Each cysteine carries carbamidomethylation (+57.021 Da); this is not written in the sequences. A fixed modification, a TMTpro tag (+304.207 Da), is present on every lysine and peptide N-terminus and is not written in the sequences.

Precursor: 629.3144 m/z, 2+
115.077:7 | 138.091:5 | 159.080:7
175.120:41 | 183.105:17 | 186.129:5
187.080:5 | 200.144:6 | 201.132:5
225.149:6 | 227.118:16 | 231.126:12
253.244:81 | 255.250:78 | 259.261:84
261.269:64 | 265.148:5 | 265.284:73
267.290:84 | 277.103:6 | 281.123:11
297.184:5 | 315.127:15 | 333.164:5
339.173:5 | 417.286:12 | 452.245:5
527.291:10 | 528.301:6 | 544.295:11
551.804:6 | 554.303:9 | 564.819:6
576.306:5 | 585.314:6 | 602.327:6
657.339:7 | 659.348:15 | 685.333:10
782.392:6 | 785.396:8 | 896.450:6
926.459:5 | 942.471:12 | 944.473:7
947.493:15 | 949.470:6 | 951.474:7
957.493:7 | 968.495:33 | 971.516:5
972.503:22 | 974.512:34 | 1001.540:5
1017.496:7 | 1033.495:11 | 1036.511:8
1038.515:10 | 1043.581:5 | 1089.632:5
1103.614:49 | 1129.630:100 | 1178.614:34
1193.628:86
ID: M[Oxidation]M[Oxidation]GEQVAR
Probability correct: 90%
Elemental formula: C44[13C]7H89N13[15N]2O17S2 | Calculated mass: 1256.6178 Da | Precursor mass error: -2.8 ppm | Bond coverage: 4 of 7 | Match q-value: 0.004 | Precursor neutral mass: 1256.614 Da | Residues whose order the peaks leave open: E4-A7
Matched peaks: 175.120 y1, 452.245 b1, 602.327 y5, 659.348 y6

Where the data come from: Species sampled: Cricetulus griseus. The study examines how S-sulfocysteine, a cysteine derivative used in feeds, is taken up and metabolized by antibody-producing CHO-K1 GS cells during a fed-batch process. Cells fed cysteine or S-sulfocysteine were sampled over culture days for metabolomics and TMT-based proteomics. These runs are high-pH fractions of one TMT-multiplexed day-10 proteome sample. The sample: run type: fraction series; strain: CHO-K1 GS; material: cells; extract: tryptic peptides, high pH reversed-phase fraction; fraction: fraction 2. enzyme=trypsin. Source instrument: timsTOF Pro.